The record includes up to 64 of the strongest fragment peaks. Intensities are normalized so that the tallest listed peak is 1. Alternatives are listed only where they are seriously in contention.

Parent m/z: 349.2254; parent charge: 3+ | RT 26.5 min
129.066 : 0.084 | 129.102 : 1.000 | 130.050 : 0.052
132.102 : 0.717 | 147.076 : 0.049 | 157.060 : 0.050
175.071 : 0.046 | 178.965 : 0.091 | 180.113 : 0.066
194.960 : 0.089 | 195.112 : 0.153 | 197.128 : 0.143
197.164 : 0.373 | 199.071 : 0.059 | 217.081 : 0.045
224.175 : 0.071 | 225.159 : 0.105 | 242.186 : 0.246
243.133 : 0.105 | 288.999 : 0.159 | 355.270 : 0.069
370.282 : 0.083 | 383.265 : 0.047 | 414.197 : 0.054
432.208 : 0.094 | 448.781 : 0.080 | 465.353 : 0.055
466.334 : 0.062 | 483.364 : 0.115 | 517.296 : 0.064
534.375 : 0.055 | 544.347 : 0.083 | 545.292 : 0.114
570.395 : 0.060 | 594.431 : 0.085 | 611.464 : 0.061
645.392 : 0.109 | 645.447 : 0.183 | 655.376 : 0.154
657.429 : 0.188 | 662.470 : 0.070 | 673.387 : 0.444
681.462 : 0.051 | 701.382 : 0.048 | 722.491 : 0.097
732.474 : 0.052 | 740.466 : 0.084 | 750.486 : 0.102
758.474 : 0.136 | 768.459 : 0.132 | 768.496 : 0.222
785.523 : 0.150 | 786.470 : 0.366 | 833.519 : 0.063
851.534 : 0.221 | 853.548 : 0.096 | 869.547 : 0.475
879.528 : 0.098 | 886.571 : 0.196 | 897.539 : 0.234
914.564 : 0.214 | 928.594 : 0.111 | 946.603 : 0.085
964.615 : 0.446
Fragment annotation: {"y1 +L": 132.10, "b2 +KI": 242.19, "b3 +K": 370.28, "b4 +L": 483.36, "b5 +K": 611.46, "b7 +SS": 785.52, "b8 +E": 914.56, "y2-H2O": 243.13, "y5-H2O": 545.29, "y7-H2O": 786.47, "b2-H2O": 224.18, "b2-NH3": 225.16, "b4-H2O": 465.35, "b4-NH3": 466.33, "b5-NH3": 594.43, "b6-NH3": 681.46, "b7-NH3": 768.50, "b8-NH3": 897.54, "b8-H2O²⁺": 448.78, "a8": 886.57, "internal IKL": 355.27, "internal KSSE": 432.21}
First choice: KIKLKSSEL (0.99)
Modifications: none | Chemical formula: C47H88N12O14 | Precursor error: +0.1 ppm | Explained intensity: 36% | Source protein: RNA-binding protein Raly (RALY, Q9UKM9) | Residues the ladder does not order: K1-I2

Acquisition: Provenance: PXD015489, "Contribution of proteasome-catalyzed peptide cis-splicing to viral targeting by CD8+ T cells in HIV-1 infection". The sample analysed here came from Homo sapiens. The sample: strain: C8166; material: T cell line cells; treatment: uninfected; extract: HLA class I-bound peptides (W6/32 immunoprecipitation). Undigested sample; no protease applied. MS instrument: Orbitrap Fusion Lumos.